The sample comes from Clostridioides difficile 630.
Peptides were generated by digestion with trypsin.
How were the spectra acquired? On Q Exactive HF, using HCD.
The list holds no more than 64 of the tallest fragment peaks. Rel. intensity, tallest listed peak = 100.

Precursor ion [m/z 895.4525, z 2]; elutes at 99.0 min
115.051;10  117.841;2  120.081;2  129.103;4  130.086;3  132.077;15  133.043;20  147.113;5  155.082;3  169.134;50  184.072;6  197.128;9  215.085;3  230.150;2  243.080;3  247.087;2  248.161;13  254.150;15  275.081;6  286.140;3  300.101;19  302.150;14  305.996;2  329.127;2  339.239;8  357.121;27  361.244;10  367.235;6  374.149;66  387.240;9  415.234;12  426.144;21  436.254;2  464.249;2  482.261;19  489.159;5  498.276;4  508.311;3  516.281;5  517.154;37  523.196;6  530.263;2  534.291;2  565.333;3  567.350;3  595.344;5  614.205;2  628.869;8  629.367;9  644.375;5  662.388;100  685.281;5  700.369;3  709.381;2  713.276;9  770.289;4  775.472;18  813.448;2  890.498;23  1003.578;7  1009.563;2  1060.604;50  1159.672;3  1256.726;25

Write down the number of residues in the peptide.
The peptide has 17 residues.

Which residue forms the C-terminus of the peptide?
Lysine, written K.

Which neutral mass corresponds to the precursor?
1788.890 Da [(m/z − 1.00728) × 2].

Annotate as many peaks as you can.
147.113 → y1
248.161 → y2
361.244 → y3
508.311 → y4
565.333 → y5
662.388 → y6
775.472 → y7
890.498 → y8
1003.578 → y9
1060.604 → y10
1159.672 → y11
1256.726 → y12
628.869 → y12(2+)
374.149 → b4
129.103 → y1-H2O
130.086 → y1-NH3
230.150 → y2-H2O
644.375 → y6-H2O
700.369 → y13-NH3(2+)
133.043 → a1
115.051 → GG internal
155.082 → PG internal
169.134 → PV-CO internal
197.128 → PV internal
254.150 → PVG internal
275.081 → GGC[+57.0215] internal
286.140 → GID internal
302.150 → PGF internal
367.235 → PVGI internal
415.234 → IPGF internal
482.261 → PVGID internal
516.281 → PGFIT internal
595.344 → PVGIDI internal
120.081 → imm(F)
629.367 → y12(2+) M+1

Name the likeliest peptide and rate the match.
C[+57.0215]VGGC[+57.0215]PVGIDIPGFITK
Match probability: 0.99
Also possible: none found

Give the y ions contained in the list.
y1, y2, y3, y4, y5, y6, y7, y8, y9, y10, y11 and y12.

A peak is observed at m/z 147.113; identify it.
That's y1 at m/z 147.113, in other words the last residue (K), charge 1+.

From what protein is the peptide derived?
Glutamate synthase (aspB1, Q18C58), residues 49 to 65.

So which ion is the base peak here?
Assignment for m/z 662.388: y6, i.e. the last 6 residues (PGFITK), charge 1+.